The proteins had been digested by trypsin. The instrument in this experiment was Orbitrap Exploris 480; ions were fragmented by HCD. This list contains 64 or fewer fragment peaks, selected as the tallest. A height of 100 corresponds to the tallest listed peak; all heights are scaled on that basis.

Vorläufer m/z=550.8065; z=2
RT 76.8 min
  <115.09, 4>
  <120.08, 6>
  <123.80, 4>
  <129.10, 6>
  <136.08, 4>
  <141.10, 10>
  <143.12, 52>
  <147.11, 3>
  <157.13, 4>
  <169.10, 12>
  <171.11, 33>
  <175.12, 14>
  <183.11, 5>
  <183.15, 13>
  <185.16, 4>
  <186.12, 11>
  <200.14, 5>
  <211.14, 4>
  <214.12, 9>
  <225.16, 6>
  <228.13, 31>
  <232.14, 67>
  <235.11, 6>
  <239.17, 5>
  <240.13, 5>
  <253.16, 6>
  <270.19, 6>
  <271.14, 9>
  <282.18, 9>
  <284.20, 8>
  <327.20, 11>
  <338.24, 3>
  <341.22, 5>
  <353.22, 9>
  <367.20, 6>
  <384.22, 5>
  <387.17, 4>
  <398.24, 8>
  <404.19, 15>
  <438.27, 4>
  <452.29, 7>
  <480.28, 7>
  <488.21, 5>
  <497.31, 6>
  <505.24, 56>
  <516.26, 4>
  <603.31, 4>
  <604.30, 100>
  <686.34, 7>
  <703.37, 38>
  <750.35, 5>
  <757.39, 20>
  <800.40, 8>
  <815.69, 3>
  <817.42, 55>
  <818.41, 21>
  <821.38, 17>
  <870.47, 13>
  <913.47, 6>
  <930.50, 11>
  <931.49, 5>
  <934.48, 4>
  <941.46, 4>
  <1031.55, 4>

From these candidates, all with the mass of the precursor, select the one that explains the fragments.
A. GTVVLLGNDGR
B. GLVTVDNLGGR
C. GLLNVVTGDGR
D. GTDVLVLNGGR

GLLNVVTGDGR, option C. The number of matched b and y ions is 2 for A, 5 for B, 12 for C and 2 for D.

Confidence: secure, 99%
Fragment ions: 143.12 = a2; 171.11 = b2; 175.12 = y1; 186.12 = internal-NV-CO; 200.14 = internal-LN-CO; 214.12 = internal-NV; 228.13 = internal-LN; 232.14 = y2; 284.20 = b3; 327.20 = internal-LNV; 341.22 = internal-LLN; 398.24 = b4; 404.19 = y4; 480.28 = b5-NH3; 488.21 = y5-NH3; 497.31 = b5; 505.24 = y5; 604.30 = y6; 686.34 = y7-NH3; 703.37 = y7; 800.40 = y8-NH3; 817.42 = y8; 913.47 = y9-NH3; 930.50 = y9